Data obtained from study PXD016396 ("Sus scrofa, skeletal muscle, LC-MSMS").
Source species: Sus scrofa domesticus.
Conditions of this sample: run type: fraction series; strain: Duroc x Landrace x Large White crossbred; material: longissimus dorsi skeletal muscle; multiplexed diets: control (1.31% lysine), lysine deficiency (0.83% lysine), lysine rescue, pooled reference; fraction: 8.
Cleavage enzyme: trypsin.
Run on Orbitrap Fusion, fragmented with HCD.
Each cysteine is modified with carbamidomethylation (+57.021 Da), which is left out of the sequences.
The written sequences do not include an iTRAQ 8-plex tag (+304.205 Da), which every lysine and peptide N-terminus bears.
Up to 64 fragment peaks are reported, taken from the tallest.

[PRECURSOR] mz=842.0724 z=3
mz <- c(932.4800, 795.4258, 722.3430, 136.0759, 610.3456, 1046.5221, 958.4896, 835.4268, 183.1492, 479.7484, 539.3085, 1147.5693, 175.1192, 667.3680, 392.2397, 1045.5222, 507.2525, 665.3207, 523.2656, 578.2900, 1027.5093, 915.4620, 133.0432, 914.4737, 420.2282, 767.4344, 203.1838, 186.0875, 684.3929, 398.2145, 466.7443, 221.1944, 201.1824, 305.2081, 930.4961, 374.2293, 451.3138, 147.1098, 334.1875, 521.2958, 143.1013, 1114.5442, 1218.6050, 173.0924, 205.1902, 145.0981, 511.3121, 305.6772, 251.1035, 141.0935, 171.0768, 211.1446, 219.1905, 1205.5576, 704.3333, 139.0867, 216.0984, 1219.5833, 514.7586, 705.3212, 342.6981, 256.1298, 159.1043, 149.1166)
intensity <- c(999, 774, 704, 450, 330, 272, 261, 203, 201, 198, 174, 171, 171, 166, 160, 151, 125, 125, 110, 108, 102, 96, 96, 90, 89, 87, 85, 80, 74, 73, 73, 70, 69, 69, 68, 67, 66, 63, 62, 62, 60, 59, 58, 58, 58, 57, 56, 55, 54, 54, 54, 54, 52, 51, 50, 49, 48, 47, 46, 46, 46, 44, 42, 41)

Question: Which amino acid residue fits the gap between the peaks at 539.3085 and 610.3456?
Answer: The spacing comes out at 71.0371. That corresponds to alanine (A), residue mass 71.0371.

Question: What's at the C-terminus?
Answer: Arginine, symbol R.

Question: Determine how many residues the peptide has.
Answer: The peptide is 22 residues long.

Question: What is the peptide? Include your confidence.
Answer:
1) SFAGQYSCTATNPIGSASSSAR: 0.99

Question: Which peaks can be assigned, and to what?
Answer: {"y10": 932.4800, "b5": 795.4258, "y8": 722.3430, "immonium Y": 136.0759, "b3": 610.3456, "y11": 1046.5221, "b6": 958.4896, "y9": 835.4268, "internal PI-CO": 183.1492, "b2": 539.3085, "y12": 1147.5693, "y1": 175.1192, "b4": 667.3680, "b1": 392.2397, "b7": 1045.5222, "y5": 507.2525, "y7": 665.3207, "y6": 578.2900, "b7-H2O": 1027.5093, "y10-NH3": 915.4620, "immonium C(cam)": 133.0432, "y10-H2O": 914.4737, "a5": 767.4344, "internal GQ": 186.0875, "y10++": 466.7443, "a6": 930.4961, "b2-H2O": 521.2958, "y13": 1218.6050, "internal TA": 173.0924, "internal TA-CO": 145.0981, "a2": 511.3121, "internal YS": 251.1035, "internal PI": 211.1446, "b8": 1205.5576, "y8-H2O": 704.3333, "internal TN": 216.0984, "y11-H2O++": 514.7586, "y8-NH3": 705.3212}

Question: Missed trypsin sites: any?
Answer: No.

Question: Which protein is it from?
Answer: Titin (A0A480SN35), residues 3589 to 3610; it is shared, with other genes numbering 4.